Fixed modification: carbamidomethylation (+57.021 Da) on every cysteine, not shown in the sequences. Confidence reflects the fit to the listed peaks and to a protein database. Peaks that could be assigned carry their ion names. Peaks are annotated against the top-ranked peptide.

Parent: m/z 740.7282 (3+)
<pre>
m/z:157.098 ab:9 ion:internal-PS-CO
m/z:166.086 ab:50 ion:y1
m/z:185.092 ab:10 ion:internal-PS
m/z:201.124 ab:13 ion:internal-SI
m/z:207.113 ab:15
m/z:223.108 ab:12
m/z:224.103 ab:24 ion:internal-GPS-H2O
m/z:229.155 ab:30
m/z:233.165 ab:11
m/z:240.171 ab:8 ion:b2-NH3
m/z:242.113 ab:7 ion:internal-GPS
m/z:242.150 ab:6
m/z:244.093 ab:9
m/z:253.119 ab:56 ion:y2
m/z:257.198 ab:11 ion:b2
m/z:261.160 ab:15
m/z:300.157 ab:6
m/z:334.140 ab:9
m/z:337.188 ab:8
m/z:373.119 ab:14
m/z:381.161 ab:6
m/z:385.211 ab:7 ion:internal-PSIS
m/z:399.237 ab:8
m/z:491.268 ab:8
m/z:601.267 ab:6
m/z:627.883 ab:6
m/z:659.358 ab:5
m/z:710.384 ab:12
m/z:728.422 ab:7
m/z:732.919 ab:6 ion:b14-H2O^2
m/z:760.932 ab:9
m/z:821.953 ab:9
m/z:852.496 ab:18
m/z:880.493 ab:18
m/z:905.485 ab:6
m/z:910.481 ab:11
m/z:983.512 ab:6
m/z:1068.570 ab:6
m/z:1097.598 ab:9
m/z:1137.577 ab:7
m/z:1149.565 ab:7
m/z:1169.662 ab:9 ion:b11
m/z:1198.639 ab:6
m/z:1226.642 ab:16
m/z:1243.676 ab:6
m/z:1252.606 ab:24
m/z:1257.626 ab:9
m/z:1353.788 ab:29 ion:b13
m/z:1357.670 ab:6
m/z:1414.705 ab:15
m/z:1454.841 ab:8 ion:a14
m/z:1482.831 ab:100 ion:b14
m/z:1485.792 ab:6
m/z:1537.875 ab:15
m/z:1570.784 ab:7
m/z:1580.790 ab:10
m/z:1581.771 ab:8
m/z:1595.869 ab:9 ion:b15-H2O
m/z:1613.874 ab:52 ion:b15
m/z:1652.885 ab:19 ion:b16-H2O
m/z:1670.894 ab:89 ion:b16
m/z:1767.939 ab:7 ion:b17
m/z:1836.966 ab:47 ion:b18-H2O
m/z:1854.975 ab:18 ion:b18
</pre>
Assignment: KKSATATPRVELAEMGPSISF (99%)
Modifications: none; Molecular formula: C97H162N26O31S; Calculated mass: 2219.1620 Da; Bond coverage: 10 of 20; Protein's organism: Caenorhabditis elegans; Stretches of unproven order: S3-E11, L12-A13

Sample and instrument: The biological material was derived from Caenorhabditis elegans. Digestion was done with chymotrypsin.